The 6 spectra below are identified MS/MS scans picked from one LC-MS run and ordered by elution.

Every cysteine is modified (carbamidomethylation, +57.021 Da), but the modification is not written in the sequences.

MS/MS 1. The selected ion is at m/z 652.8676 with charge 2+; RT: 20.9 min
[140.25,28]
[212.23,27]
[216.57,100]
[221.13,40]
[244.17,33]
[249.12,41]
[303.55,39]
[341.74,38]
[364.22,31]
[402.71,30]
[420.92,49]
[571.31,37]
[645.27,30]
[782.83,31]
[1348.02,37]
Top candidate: TFIMLKPETPK
Estimated confidence: fairly high
Interpreted peaks:
[140.25,28] [none]
[212.23,27] [none]
[216.57,100] [none]
[221.13,40] [a2]
[244.17,33] [y2]
[249.12,41] [b2]
[303.55,39] [none]
[341.74,38] [none]
[364.22,31] [none]
[402.71,30] [none]
[420.92,49] [none]
[571.31,37] [y5]
[645.27,30] [none]
[782.83,31] [none]
[1348.02,37] [none]

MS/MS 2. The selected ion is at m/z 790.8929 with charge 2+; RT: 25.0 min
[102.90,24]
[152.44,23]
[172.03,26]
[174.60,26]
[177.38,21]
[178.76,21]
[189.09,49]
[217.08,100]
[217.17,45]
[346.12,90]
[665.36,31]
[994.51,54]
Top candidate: SEEIQSEINYLQK
Estimated confidence: fairly high
Interpreted peaks:
[102.90,24] [none]
[152.44,23] [none]
[172.03,26] [none]
[174.60,26] [none]
[177.38,21] [none]
[178.76,21] [none]
[189.09,49] [a2]
[217.08,100] [b2]
[217.17,45] [none]
[346.12,90] [b3]
[665.36,31] [y5]
[994.51,54] [y8]

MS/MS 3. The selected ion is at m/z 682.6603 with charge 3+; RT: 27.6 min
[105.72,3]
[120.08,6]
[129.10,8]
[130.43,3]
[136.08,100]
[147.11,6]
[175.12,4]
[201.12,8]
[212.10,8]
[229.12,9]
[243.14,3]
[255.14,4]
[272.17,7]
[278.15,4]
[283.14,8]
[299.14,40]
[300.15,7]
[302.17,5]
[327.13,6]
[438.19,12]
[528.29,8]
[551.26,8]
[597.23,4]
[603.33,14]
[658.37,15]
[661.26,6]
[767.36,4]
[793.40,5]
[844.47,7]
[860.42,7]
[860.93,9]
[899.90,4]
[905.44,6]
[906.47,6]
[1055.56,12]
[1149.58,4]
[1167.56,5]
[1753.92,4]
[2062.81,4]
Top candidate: YYGGNENVDKIELLCMK
Estimated confidence: high
Interpreted peaks:
[105.72,3] [none]
[120.08,6] [none]
[129.10,8] [y1-H2O]
[130.43,3] [none]
[136.08,100] [immonium Y]
[147.11,6] [y1]
[175.12,4] [none]
[201.12,8] [none]
[212.10,8] [none]
[229.12,9] [none]
[243.14,3] [internal IE]
[255.14,4] [none]
[272.17,7] [none]
[278.15,4] [y2]
[283.14,8] [none]
[299.14,40] [a2]
[300.15,7] [none]
[302.17,5] [none]
[327.13,6] [b2]
[438.19,12] [y3]
[528.29,8] [none]
[551.26,8] [y4]
[597.23,4] [none]
[603.33,14] [none]
[658.37,15] [none]
[661.26,6] [none]
[767.36,4] [none]
[793.40,5] [y6]
[844.47,7] [none]
[860.42,7] [y15(2+)]
[860.93,9] [y15(2+)+i]
[899.90,4] [none]
[905.44,6] [none]
[906.47,6] [y7]
[1055.56,12] [none]
[1149.58,4] [y9]
[1167.56,5] [none]
[1753.92,4] [none]
[2062.81,4] [none]

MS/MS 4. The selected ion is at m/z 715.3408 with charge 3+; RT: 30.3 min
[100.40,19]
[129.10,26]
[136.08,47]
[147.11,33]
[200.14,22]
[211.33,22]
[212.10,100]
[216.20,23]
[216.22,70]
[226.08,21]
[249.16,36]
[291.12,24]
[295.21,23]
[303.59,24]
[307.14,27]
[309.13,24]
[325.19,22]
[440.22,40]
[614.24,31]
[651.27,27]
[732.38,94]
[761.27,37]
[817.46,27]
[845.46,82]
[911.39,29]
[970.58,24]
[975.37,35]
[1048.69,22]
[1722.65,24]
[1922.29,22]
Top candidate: GNHPVLNIPNLDVM[+15.9949]CFCK
Estimated confidence: fairly high
Interpreted peaks:
[100.40,19] [none]
[129.10,26] [y1-H2O]
[136.08,47] [none]
[147.11,33] [y1]
[200.14,22] [none]
[211.33,22] [none]
[212.10,100] [none]
[216.20,23] [none]
[216.22,70] [none]
[226.08,21] [none]
[249.16,36] [none]
[291.12,24] [b3-H2O]
[295.21,23] [none]
[303.59,24] [none]
[307.14,27] [y2]
[309.13,24] [b3]
[325.19,22] [internal NIP]
[440.22,40] [internal PNLD]
[614.24,31] [y4]
[651.27,27] [none]
[732.38,94] [b7]
[761.27,37] [y5]
[817.46,27] [none]
[845.46,82] [b8]
[911.39,29] [none]
[970.58,24] [none]
[975.37,35] [y7]
[1048.69,22] [none]
[1722.65,24] [none]
[1922.29,22] [none]

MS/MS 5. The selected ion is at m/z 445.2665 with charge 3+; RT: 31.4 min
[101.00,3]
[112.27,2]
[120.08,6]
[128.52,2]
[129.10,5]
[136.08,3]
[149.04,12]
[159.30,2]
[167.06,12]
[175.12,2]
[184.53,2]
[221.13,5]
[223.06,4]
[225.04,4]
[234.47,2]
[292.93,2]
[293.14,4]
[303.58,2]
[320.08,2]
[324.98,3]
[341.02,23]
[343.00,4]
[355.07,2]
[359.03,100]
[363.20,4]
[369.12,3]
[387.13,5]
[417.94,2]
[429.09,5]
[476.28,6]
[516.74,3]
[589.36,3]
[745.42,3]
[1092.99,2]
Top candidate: AGKDFLLILTSR
Estimated confidence: fairly high
Interpreted peaks:
[101.00,3] [none]
[112.27,2] [none]
[120.08,6] [b3-H2O(2+)]
[128.52,2] [none]
[129.10,5] [none]
[136.08,3] [none]
[149.04,12] [none]
[159.30,2] [none]
[167.06,12] [none]
[175.12,2] [y1]
[184.53,2] [none]
[221.13,5] [none]
[223.06,4] [none]
[225.04,4] [none]
[234.47,2] [none]
[292.93,2] [none]
[293.14,4] [none]
[303.58,2] [none]
[320.08,2] [none]
[324.98,3] [none]
[341.02,23] [none]
[343.00,4] [none]
[355.07,2] [none]
[359.03,100] [none]
[363.20,4] [y3]
[369.12,3] [none]
[387.13,5] [none]
[417.94,2] [none]
[429.09,5] [none]
[476.28,6] [y4]
[516.74,3] [none]
[589.36,3] [y5]
[745.42,3] [b7]
[1092.99,2] [none]

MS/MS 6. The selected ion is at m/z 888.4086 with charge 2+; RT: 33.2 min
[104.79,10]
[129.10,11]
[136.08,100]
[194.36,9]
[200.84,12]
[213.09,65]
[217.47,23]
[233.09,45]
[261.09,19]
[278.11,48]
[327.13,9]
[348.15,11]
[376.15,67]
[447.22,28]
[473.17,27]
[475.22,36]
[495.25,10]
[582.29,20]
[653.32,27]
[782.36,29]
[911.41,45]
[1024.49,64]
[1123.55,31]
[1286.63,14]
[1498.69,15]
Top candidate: YNPDYVIEEASNSFK
Estimated confidence: high
Interpreted peaks:
[104.79,10] [none]
[129.10,11] [y1-H2O]
[136.08,100] [immonium Y]
[194.36,9] [none]
[200.84,12] [none]
[213.09,65] [internal PD]
[217.47,23] [none]
[233.09,45] [none]
[261.09,19] [b2-NH3]
[278.11,48] [b2]
[327.13,9] [none]
[348.15,11] [none]
[376.15,67] [internal PDY]
[447.22,28] [none]
[473.17,27] [b4-NH3]
[475.22,36] [internal PDYV]
[495.25,10] [y4]
[582.29,20] [y5]
[653.32,27] [y6]
[782.36,29] [y7]
[911.41,45] [y8]
[1024.49,64] [y9]
[1123.55,31] [y10]
[1286.63,14] [y11]
[1498.69,15] [y13]

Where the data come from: The origin of the sample is Anncaliia algerae. The study sought new polar tube proteins of the microsporidian Anncaliia algerae. Polar tubes were purified from germinated spores, and their proteins were extracted in three ways (total extract, SDS extract, and sequential SDS then DTT extract) and identified by LC-MS/MS. Spores germinated 2 h at 20 °C; polar tubes sonicated and purified by centrifugation; proteins extracted (total SDS/DTT, SDS, or sequential SDS then DTT), trypsin digested; nano-LC C18, Q Exactive HF-X, data-dependent acquisition, Mascot search. The sample: material: purified polar tubes from germinated spores; extract: sequential extract: 2.5% SDS, then 2.5% SDS with 100 mM DTT. Proteolysis: trypsin. Precursor fragmentation: HCD.